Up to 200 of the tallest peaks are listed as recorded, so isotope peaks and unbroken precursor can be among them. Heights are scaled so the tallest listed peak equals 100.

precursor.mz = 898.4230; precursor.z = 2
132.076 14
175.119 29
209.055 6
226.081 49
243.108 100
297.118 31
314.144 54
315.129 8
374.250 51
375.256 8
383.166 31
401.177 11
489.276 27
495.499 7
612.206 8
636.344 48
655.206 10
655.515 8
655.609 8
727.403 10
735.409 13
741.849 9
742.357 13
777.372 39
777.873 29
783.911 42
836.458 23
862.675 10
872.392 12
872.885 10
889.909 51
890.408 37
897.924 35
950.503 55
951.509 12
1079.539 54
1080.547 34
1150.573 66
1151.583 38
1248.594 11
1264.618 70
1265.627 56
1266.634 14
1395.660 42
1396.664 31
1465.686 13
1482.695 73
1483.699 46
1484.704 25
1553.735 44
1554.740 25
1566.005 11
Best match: NQASMNAENTVFDAKR (firm, 99%)
Molecular formula: C73H118N24O27S
Theoretical neutral mass: 1794.8319 Da
Precursor mass error: -0.2 ppm
Intensity explained: 87%
Backbone bonds with an ion: 13 of 15
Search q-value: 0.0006
Observed mass: 1794.831 Da
Stretches of unproven order: N1-Q2, A14-K15
Peaks accounted for: y1 at 175.119, b2-NH3 at 226.081, b2 at 243.108, b3-NH3 at 297.118, b3 at 314.144, int. NAE at 315.129, y3 at 374.250, y3 iso1 at 375.256, b4-H2O at 383.166, b4 at 401.177, y4 at 489.276, y5 at 636.344, y6 at 735.409, y13^2 at 741.849, y13^2 iso1 at 742.357, y14^2 at 777.372, y14^2 iso1 at 777.873, y7 at 836.458, precursor-NH3^2 at 889.909, precursor-NH3^2 iso1 at 890.408, y8 at 950.503, y8 iso1 at 951.509, y9 at 1079.539, y9 iso1 at 1080.547, y10 at 1150.573, y10 iso1 at 1151.583, y11 at 1264.618, y11 iso1 at 1265.627, y11 iso2 at 1266.634, y12 at 1395.660, y12 iso1 at 1396.664, y13-NH3 at 1465.686, y13 at 1482.695, y13 iso1 at 1483.699, y13 iso2 at 1484.704, y14 at 1553.735, y14 iso1 at 1554.740

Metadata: The analysed material came from Spironucleus salmonicida. Sample conditions: extract: native anti-HA co-immunoprecipitation eluate. Proteins were digested with trypsin. The data come from Orbitrap Fusion Lumos.